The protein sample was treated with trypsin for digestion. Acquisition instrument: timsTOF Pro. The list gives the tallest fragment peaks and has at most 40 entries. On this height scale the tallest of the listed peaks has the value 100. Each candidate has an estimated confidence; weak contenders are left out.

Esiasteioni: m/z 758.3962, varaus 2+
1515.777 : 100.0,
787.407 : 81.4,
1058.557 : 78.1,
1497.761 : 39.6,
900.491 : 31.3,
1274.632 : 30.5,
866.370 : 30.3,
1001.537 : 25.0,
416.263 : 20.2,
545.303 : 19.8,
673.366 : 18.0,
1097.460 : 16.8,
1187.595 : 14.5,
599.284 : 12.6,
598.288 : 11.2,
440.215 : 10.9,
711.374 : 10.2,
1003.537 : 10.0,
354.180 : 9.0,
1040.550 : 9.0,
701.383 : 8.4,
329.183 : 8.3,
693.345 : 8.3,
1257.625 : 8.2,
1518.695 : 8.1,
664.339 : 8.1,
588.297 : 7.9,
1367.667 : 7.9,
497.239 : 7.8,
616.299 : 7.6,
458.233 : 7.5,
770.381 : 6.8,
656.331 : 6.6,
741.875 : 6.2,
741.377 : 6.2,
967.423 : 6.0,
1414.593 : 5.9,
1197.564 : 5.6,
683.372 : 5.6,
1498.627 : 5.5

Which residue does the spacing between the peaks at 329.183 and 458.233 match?
Observed difference: 129.050. Matching residue: glutamate (E). Residue mass: 129.043.

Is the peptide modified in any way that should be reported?
None to report.

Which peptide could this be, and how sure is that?
LGASEGTINQEIQR (confidence 99%)

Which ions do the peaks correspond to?
329.183 b4, 416.263 y3, 440.215 b5-H2O, 458.233 b5, 497.239 b6-H2O, 545.303 y4, 588.297 a7, 598.288 b7-H2O, 616.299 b7, 656.331 y5-NH3, 664.339 y12-H2O²⁺, 673.366 y5, 693.345 y13-NH3²⁺, 711.374 b8-H2O, 770.381 y6-NH3, 787.407 y6, 900.491 y7, 1001.537 y8, 1040.550 y9-H2O, 1058.557 y9, 1187.595 y10, 1257.625 y11-NH3, 1274.632 y11, 1515.777 precursor